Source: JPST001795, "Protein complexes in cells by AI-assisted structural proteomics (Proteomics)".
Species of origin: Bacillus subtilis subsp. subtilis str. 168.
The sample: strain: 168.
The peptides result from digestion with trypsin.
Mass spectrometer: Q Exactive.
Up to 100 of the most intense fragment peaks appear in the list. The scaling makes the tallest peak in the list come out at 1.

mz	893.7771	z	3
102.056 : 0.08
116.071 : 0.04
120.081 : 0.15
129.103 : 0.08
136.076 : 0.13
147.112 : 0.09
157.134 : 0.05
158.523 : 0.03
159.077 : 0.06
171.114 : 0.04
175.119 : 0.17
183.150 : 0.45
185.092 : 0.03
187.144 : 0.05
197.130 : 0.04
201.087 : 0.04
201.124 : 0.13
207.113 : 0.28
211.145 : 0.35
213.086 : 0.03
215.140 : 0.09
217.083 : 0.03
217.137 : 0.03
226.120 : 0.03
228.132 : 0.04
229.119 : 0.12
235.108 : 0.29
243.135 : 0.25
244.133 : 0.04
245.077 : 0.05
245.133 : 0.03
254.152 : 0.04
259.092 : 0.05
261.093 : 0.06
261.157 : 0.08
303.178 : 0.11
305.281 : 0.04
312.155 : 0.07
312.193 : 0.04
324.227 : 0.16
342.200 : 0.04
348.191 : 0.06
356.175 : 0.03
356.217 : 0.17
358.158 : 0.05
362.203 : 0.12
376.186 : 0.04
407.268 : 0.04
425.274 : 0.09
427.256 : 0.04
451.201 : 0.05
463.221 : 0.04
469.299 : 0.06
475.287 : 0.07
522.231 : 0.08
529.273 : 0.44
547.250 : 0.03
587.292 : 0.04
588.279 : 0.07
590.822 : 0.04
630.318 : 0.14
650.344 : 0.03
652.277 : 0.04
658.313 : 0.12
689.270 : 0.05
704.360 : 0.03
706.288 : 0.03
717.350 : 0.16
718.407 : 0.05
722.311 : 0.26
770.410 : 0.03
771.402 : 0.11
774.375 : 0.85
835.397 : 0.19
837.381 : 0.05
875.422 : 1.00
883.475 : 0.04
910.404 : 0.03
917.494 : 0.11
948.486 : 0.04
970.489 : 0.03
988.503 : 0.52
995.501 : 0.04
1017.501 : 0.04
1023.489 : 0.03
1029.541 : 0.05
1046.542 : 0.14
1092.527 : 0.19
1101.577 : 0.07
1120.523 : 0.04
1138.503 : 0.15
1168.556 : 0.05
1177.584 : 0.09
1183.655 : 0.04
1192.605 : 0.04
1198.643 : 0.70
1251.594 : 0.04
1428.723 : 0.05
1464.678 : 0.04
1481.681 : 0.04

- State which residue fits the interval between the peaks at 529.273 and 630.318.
  Observed difference: 101.045. Matching residue: threonine (T). Residue mass: 101.048.

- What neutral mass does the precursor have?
  In daltons, 2678.309, from (m/z − 1.00728) × 3.

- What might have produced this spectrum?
  SFLDENGFLDIETPILTGSTPEGAR (0.99)

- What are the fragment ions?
  m/z 175.12: y1 +R
m/z 303.18: y3 +GA
m/z 529.27: y5 +PE
m/z 630.32: y6 +T
m/z 717.35: y7 +S
m/z 774.38: y8 +G
m/z 875.42: y9 +T
m/z 988.50: y10 +L
m/z 1101.58: y11 +I
m/z 1198.64: y12 +P
m/z 650.34: y13^2+ +T
m/z 1428.72: y14 +E
m/z 771.40: y15^2+ +I
m/z 235.11: b2 +SF
m/z 348.19: b3 +L
m/z 463.22: b4 +D
m/z 910.40: b8
m/z 1023.49: b9 +L
m/z 1138.50: b10 +D
m/z 1251.59: b11 +I
m/z 1481.68: b13 +ET
m/z 970.49: y10-H2O
m/z 590.82: y12-H2O^2+
m/z 689.27: b6-NH3
m/z 1464.68: b13-NH3
m/z 207.11: a2
m/z 159.08: internal TG
m/z 183.15: internal PI-CO
m/z 187.14: internal LT-CO
m/z 197.13: internal LT-H2O
m/z 201.12: internal LD-CO
m/z 211.15: internal PI
m/z 215.14: internal LT
m/z 217.08: internal DE-CO
m/z 229.12: internal LD
m/z 243.14: internal IE
m/z 245.08: internal DE
m/z 312.19: internal TPI
m/z 324.23: internal PIL
m/z 342.20: internal LDI
m/z 358.16: internal LDE
m/z 376.19: internal FLD
m/z 425.27: internal TPIL
m/z 102.06: E immonium
m/z 120.08: F immonium

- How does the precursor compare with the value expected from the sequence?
  The m/z calculates to 893.7765, so the error is +0.7 ppm.